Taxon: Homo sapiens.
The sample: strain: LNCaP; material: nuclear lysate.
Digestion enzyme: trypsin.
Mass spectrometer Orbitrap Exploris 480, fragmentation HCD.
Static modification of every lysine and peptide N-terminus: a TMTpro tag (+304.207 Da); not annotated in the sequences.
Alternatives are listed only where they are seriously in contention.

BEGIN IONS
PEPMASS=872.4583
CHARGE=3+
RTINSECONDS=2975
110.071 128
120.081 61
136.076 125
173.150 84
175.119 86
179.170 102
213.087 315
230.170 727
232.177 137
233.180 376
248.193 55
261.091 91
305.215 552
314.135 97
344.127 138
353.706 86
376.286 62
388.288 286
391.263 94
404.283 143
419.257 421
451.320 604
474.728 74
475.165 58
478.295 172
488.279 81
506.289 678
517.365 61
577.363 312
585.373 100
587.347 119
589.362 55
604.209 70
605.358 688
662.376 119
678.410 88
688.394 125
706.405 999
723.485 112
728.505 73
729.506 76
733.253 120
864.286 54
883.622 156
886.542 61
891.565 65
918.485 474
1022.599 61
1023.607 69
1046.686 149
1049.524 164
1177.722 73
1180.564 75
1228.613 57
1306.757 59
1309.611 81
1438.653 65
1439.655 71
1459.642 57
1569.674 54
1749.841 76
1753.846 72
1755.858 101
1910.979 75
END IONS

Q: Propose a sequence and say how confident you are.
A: NSVTPDMMEEMYKK
Est. probability: 99%
Not ruled out: -

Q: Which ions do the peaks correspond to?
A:
immonium Y 136.076
internal PD 213.087
internal ME 261.091
tag ion 305.215
internal TPD 314.135
internal PDM 344.127
a1 391.263
b1 419.257
y1 451.320
internal PDMM 475.165
a2 478.295
b2-H2O 488.279
b2 506.289
a3 577.363
b3-H2O 587.347
y4 2+ 589.362
internal PDMME 604.209
b3 605.358
a4 678.410
b4-H2O 688.394
b4 706.405
internal PDMMEE 733.253
y2 883.622
b6 918.485
y3 1046.686
b7 1049.524
y4 1177.722
b8 1180.564
y5 1306.757
b9 1309.611
b10 1438.653
b10 isotope 1439.655

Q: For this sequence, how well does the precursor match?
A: Calculated m/z 872.4615 implies an error of -3.7 ppm.

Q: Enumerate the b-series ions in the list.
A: b1, b2, b3, b4, b6, b7, b8, b9 and b10.